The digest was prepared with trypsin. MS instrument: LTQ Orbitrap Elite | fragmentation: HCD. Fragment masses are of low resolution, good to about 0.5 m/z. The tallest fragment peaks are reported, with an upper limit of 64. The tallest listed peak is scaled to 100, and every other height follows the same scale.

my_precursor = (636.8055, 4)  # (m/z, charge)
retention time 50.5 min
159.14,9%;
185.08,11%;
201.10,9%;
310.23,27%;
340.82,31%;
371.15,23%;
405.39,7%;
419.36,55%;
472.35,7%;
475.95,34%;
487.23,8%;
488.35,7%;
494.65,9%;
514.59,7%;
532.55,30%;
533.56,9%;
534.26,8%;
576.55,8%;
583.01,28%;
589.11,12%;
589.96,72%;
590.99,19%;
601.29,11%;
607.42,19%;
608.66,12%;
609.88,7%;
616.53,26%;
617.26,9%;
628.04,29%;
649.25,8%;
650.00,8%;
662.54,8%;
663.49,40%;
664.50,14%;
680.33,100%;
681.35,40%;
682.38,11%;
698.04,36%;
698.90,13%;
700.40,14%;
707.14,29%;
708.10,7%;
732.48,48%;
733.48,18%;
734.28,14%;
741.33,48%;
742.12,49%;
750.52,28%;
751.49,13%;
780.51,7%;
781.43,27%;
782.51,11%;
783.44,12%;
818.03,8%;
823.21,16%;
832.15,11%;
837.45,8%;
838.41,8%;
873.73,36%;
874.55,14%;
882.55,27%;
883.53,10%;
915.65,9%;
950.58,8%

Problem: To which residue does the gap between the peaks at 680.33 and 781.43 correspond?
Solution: A residue mass of 101.05, that of threonine (T), matches the observed gap of 101.10.

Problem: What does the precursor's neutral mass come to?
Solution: 2543.193 Da. Working: subtract the proton mass 1.00728 from the m/z, then multiply by 4.

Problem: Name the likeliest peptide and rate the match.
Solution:
1. RASGDNVHIIDFSSYTTPGTDYK 0.99

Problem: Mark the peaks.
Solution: y2 = 310.23 | y6++ = 340.82 | b8++ = 419.36 | b9++ = 475.95 | b5 = 487.23 | b10++ = 532.55 | b11++ = 589.96 | b6 = 601.29 | b12++ = 663.49 | y6 = 680.33 | y6 iso1 = 681.35 | b13-H2O++ = 698.04 | b7 = 700.40 | b13++ = 707.14 | y13-H2O++ = 732.48 | y13++ = 741.33 | b14++ = 750.52 | y7 = 781.43 | y7 iso1 = 782.51 | b15++ = 832.15 | b8 = 837.45 | y8 or b16++ = 882.55 | b9 = 950.58

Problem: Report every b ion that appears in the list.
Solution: b5, b6, b7, b8, b9, b10, b11, b12, b13, b14 and b15.

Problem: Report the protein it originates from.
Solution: Glucanase (Ccel_0732, B8I7V4, Ruminiclostridium cellulolyticum), residues 265 to 287.

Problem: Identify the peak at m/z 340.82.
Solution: You are looking at y6++ at m/z 340.82, which corresponds to the last 6 residues (PGTDYK), charge 2+.